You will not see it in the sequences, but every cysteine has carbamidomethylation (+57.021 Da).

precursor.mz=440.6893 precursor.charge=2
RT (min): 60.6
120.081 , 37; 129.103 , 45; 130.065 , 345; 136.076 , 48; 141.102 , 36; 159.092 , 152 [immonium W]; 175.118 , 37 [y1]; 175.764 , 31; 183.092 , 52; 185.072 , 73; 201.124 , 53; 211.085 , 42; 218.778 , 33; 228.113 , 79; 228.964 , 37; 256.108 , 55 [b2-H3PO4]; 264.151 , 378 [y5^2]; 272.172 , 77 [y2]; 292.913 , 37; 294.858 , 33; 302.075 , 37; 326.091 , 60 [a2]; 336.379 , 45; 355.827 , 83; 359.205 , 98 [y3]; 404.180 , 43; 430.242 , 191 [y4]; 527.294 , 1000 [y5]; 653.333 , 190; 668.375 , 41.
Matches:
1. S(ph)WPASPR | firm
Modifications: phosphorylation on S1; Chemical formula: C36H54N11O13P; Calculated mass: 879.3640 Da; Precursor mass error: +0.0 ppm; Bond coverage: 5 of 6; Source protein: Prostate tumor-overexpressed gene 1 protein (PTOV1, Q86YD1); Species: Homo sapiens

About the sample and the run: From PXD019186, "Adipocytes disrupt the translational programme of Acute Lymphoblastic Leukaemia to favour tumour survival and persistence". Material from Homo sapiens was analysed. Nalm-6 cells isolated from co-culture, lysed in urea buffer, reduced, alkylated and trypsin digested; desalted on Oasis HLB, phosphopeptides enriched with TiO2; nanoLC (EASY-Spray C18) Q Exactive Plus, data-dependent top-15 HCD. Conditions of this sample: strain: Nalm-6; material: leukaemia cells isolated from co-culture; health: acute lymphoblastic leukaemia; medium: RPMI 1640 with 10% FBS; extract: phosphopeptides (TiO2 enrichment). Proteolysis: trypsin.